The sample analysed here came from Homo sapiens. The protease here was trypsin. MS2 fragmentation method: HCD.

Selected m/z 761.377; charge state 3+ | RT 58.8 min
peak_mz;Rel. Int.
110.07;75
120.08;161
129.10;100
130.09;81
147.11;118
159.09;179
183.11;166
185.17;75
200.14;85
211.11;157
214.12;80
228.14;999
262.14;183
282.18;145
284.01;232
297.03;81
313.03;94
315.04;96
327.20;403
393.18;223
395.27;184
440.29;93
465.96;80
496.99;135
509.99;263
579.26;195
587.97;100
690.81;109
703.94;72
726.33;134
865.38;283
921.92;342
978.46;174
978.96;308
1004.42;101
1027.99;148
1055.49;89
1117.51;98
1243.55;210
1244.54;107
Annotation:
110.07	imm. H
120.08	imm. F
129.10	y1-H2O
130.09	y1-NH3
147.11	y1
159.09	imm. W
200.14	a2
211.11	b2-NH3
214.12	int. NV
228.14	b2
262.14	y2
327.20	b3
393.18	y3
440.29	b4
579.26	y4
690.81	y11++
726.33	y5
865.38	y14++
921.92	y15++
978.46	y16++
978.96	y16++ M+1
1027.99	y17++
1055.49	y8
1243.55	y10
Top hit: LNVIIFSDHGMTDIFWMDK
Confidence: 0.99
Lower-ranked matches: none close
Mods: none
Calculated monoisotopic mass: 2281.0911 Da
Stretches of unproven order: L1-N2, F6-D8, G10-M11, T12-I14